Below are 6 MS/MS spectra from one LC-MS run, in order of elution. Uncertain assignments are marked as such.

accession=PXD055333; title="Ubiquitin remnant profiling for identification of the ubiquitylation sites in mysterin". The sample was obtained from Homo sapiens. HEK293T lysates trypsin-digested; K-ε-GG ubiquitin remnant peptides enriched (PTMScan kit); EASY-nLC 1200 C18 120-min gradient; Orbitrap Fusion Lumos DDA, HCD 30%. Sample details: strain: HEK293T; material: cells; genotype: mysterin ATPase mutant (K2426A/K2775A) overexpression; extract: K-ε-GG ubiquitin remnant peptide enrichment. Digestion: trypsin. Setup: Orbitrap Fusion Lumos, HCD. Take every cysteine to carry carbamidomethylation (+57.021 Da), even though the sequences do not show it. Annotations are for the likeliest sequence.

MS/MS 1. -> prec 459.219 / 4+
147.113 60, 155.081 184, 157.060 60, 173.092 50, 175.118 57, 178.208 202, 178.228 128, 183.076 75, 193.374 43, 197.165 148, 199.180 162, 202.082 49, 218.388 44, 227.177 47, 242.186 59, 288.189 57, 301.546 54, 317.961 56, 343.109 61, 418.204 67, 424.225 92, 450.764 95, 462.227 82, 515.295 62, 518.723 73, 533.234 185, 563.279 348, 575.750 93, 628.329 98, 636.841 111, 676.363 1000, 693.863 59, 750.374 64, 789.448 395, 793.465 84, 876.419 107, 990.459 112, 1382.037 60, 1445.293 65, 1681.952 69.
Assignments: y1 (147.113), y5 (793.465), y7^2 (515.295), y9^2 (636.841), y10^2 (693.863), y9-NH3^2 (628.329), b2-H2O (183.076), b3-H2O (343.109), a2 (173.092)
Likeliest peptide: EACSNENVHK[+114.0429]EFKK
Confidence: 0.50
Not ruled out: EACSNENVHKEFK[+114.0429]K (0.40)
Localization is not certain.
Protein match: RNA-binding protein FXR2 (FXR2, P51116)

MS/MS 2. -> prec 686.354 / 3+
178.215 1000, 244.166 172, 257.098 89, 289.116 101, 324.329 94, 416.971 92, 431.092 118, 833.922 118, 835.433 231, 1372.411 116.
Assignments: y2 (244.166), y13^2 (835.433), b3 (289.116)
Likeliest peptide: SSNVYGPHQYPEK[+114.0429]VIPK
Confidence: 0.60
Not ruled out: none close

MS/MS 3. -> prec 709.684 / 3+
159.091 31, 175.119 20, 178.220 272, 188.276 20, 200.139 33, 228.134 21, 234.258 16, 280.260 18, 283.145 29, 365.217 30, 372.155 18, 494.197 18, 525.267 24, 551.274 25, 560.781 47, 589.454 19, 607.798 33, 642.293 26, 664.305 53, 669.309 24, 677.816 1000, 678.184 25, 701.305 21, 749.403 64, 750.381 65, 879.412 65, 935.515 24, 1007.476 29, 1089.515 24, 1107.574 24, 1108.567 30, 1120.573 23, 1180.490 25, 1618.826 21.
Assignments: y3 (365.217), y5 (551.274), y7 (750.381), y8 (879.412), y9 (1007.476), b7 (749.403), b9^2 (525.267), b10 (1120.573), b10^2 (560.781), y2-H2O (200.139), b2-NH3 (283.145), immonium W (159.091)
Likeliest peptide: GK[+114.0429]AHAAVWNAQEAQADFAK
Confidence: 0.90
Not ruled out: none close
Chemical formula: C93H139N29O29
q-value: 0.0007
Protein match: AH receptor-interacting protein (AIP, O00170)
Order not shown by the fragments: G1-V7, W8-N9, A13-Q14, A15-D16, F17-K19

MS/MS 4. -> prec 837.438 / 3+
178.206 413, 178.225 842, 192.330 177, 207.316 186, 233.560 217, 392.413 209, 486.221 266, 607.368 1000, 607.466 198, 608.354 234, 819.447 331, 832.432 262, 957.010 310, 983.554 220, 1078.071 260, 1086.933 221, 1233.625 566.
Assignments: y5 (607.368), y7 (819.447), y11 (1233.625), b4 (486.221)
Likeliest peptide: INEEISVK[+114.0429]HLPSTEPDPHVVR
Confidence: 0.60
Not ruled out: none close

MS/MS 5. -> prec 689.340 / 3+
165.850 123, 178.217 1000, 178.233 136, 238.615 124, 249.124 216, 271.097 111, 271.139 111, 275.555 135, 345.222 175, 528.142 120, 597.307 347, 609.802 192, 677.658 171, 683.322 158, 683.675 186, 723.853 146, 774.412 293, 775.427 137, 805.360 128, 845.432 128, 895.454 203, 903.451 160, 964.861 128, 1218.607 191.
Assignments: y3 (345.222), y7 (774.412), y8 (903.451), y11 (1218.607), y11^2 (609.802), y13^2 (723.853), y15^2 (895.454), y15^3 (597.307), a2 (249.124), precursor-NH3^3 (683.675)
Likeliest peptide: FETK[+114.0429]DISDIEGEKDGIR
Confidence: 0.90
Not ruled out: none close
Chemical formula: C87H140N24O34
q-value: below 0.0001
Protein match: Hexokinase-2 (HK2, P52789)
Order not shown by the fragments: F1-E2, T3-K4, D5-I6, S7-I9, G11-D14, G15-R17

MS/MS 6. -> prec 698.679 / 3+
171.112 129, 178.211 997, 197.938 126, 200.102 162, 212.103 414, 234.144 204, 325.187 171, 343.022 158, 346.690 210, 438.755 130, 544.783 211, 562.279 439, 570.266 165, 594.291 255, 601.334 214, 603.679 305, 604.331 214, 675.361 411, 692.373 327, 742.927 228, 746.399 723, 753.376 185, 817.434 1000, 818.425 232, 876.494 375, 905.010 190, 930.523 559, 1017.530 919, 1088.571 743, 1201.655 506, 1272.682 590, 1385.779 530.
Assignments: y4 (562.279), y5 (675.361), y6 (746.399), y7 (817.434), y8 (930.523), b2 (171.112)
Likeliest peptide: GLEK[+114.0429]QGNCYLAALNCLR
Confidence: 0.90
Not ruled out: none close
Chemical formula: C87H144N28O28S2
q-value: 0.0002
Protein match: Nuclear pore complex protein Nup160 (NUP160, Q12769)
Order not shown by the fragments: G1-L2, E3-Y9, N14-R17